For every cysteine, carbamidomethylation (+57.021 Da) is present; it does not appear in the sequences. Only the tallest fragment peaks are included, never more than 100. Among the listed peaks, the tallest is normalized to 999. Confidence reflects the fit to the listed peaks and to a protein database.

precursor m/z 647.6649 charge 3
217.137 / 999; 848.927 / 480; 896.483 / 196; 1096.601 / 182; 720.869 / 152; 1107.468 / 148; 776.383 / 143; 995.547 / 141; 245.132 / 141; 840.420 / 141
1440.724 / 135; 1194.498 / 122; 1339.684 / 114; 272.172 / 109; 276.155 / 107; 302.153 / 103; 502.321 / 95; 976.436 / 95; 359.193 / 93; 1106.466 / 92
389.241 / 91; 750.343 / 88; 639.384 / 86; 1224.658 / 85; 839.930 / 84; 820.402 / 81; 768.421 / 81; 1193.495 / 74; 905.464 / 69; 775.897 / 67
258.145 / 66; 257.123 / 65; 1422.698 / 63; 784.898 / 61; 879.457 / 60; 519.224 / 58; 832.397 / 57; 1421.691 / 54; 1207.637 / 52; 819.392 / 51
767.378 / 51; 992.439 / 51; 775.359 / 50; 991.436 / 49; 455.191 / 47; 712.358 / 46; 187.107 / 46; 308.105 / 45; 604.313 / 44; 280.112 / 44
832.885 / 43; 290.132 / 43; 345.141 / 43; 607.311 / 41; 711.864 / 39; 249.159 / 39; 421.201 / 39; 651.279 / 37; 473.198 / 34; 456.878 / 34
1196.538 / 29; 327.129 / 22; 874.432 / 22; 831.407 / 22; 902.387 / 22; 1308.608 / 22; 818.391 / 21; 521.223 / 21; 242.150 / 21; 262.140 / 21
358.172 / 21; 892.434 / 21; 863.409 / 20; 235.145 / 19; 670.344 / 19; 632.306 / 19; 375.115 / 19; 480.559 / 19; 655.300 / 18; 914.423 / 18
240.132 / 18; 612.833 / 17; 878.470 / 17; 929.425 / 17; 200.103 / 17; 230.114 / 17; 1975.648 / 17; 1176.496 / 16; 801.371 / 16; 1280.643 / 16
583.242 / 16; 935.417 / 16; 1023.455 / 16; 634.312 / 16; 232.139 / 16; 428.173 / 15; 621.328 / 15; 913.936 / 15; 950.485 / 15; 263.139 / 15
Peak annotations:
y2 276.155
y3 389.241
y4 502.321
y5 639.384
y6 768.421
y7 896.483
y8 995.547
y9 1096.601
y10 1224.658
y10++ 612.833
y11 1339.684
y11++ 670.344
y12 1440.724
y12++ 720.869
y13++ 784.898
y15++ 848.927
y16++ 905.464
b2 245.132
b3 302.153
y2-H2O 258.145
y7-H2O 878.470
y7-NH3 879.457
y10-NH3 1207.637
y10-NH3++ 604.313
y12-H2O++ 711.864
y12-NH3++ 712.358
y13-H2O++ 775.897
y13-NH3++ 776.383
y15-H2O++ 839.930
y15-NH3++ 840.420
a2 217.137
internal AQ 200.103
internal QT 230.114
internal IGA 242.150
internal GAQ 257.123
internal QTD-H2O 327.129
internal QTD 345.141
internal GAQT 358.172
internal QTDQ 473.198
Peptide: MIGAQTDQTVQEHLIEK - 0.99
Modifications: none; Molecular formula: C82H137N23O29S; Theoretical neutral mass: 1939.9673 Da; Mass error: +2.9 ppm; Intensity explained: 64%; Protein's organism: Homo sapiens; Residues whose order the peaks leave open: E16-K17

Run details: The sample material stems from Homo sapiens. Conditions of this sample: material: cell lysate tryptic digest; method: 1D RP UHPLC-MS/MS, 480 min gradient. Fragmentation mode: HCD.